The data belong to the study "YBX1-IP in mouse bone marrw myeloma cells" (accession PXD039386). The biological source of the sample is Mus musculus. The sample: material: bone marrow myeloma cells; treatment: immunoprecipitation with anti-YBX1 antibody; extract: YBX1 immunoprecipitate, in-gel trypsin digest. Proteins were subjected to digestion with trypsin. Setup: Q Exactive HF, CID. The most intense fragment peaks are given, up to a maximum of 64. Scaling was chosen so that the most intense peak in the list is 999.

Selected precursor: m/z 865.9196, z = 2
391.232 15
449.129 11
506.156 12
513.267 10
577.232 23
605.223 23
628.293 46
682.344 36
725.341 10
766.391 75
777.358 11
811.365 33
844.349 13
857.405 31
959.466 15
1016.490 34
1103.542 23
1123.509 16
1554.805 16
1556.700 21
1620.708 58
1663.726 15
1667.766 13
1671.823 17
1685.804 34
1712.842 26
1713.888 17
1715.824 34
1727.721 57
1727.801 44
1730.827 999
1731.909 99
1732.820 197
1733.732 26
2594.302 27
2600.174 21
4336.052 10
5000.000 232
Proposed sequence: K[Carbamidomethyl]PTEDPANDTVDFPK (confidence 0.15); KPTE[Carbamidomethyl]DPANDTVDFPK (confidence 0.15); [Carbamidomethyl]-KPTEDPANDTVDFPK (confidence 0.10)
These differ only in where the modification sits.
Neutral mass: 1729.825 Da
Peak identities under the best match: 391.23 y3 | 513.27 b4 | 628.29 b5 | 725.34 b6 | 857.41 parent-NH3^2 | 1103.54 y10 | 1730.83 parent